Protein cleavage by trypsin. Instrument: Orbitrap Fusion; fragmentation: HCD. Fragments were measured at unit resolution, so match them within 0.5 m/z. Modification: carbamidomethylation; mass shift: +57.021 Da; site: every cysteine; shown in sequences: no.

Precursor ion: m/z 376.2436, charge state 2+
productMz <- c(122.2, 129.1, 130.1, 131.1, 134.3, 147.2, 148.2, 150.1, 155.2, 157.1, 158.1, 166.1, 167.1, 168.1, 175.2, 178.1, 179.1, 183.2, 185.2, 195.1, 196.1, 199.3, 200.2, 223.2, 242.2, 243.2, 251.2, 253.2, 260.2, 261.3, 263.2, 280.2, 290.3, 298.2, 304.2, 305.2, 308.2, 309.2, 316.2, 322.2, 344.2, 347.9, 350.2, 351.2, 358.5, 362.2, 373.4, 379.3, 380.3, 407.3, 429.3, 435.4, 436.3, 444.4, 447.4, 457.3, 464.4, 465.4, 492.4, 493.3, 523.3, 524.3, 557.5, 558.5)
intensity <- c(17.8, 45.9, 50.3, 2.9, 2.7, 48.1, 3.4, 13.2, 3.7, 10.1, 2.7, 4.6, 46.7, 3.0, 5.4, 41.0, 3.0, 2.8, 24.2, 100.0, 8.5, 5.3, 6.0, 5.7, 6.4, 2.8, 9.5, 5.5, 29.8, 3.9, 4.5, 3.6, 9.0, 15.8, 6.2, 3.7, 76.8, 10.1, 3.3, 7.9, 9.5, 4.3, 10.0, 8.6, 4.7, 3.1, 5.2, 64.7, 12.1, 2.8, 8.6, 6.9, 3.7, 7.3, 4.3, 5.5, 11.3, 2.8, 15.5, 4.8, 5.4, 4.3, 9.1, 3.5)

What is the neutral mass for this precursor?
First m/z − 1.00728, then × 2: 750.473 Da.

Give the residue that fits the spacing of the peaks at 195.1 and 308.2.
A difference of 113.1 is observed; it matches leucine or isoleucine (L/I), residue mass 113.1.

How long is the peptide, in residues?
7 residues in total.

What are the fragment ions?
- 147.2: y1
- 260.2: y2
- 373.4: y3
- 444.4: y4
- 557.5: y5
- 195.1: b2
- 308.2: b3
- 379.3: b4
- 492.4: b5
- 129.1: y1-H2O
- 130.1: y1-NH3
- 242.2: y2-H2O
- 290.3: b3-H2O
- 167.1: a2
- 280.2: a3
- 464.4: a5
- 380.3: b4+i
- 493.3: b5+i
- 558.5: y5+i

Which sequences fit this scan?
GHLAILK
Conf.: 0.99